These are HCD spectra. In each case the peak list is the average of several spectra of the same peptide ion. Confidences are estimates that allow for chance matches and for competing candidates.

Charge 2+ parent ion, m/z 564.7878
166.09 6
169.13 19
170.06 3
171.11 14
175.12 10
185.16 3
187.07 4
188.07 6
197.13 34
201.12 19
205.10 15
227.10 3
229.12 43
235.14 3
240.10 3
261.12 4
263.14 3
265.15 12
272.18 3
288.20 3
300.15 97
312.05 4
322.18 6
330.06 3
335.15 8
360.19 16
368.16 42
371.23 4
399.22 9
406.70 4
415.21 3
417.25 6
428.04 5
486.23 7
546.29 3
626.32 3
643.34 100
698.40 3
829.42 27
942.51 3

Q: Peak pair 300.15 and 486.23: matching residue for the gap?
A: The gap comes to 186.08. The residue that fits is tryptophan (W), residue mass 186.08.

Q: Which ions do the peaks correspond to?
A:
175.12 y1
187.07 b2
201.12 int(DI-CO)
227.10 int(PE)
229.12 int(DI)
300.15 b3
322.18 y5++
406.70 y6-NH3++
415.21 y6++
417.25 y3
486.23 b4
546.29 y4
626.32 y5-NH3
643.34 y5
829.42 y6
942.51 y7

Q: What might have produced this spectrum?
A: ADIWPELER, firm, 99%